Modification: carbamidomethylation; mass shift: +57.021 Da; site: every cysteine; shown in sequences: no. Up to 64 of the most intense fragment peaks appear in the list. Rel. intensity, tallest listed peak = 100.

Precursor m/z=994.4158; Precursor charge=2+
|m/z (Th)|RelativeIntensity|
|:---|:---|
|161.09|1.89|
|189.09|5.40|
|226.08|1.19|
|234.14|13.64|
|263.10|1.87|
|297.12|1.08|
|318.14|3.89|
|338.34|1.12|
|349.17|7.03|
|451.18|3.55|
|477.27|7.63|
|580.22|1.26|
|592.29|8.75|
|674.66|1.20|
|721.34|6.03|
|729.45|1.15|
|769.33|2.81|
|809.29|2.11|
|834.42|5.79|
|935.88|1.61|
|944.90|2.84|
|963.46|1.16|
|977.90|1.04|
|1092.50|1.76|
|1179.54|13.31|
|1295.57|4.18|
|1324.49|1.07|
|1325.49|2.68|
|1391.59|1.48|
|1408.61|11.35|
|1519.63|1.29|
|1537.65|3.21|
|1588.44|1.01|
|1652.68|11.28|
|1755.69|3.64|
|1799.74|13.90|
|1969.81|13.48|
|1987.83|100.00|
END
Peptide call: TSFDENDSEELEDKDSK
Certainty: 99%
Chemical formula: C80H122N20O39 | Share of listed intensity explained: 86% | Bond coverage: 13 of 16 | Measured neutral mass: 1986.817 Da | Order taken from the database: T1-S2, N6-D7, S16-K17
Labelled peaks:
mz,ion
161.09,a2
189.09,b2
234.14,y2
263.10,int(FD)
318.14,b3-H2O
349.17,y3
451.18,b4
477.27,y4
580.22,b5
592.29,y5
721.34,y6
769.33,y13²⁺
809.29,b7
834.42,y7
963.46,y8
1092.50,y9
1179.54,y10
1391.59,y12-NH3
1408.61,y12
1519.63,y13-H2O
1537.65,y13
1652.68,y14
1799.74,y15
1987.83,p

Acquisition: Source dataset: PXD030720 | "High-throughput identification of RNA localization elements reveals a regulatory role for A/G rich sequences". Sampled organism(s): Mus musculus. The sample: material: RNA pull-down eluate from differentiated neuronal cell lysate; extract: desthiobiotinylated RNA affinity purification. The sample was digested using trypsin. The instrument was Q Exactive HF. Fragment peaks have been charge-reduced to 1+ wherever their charge could be determined.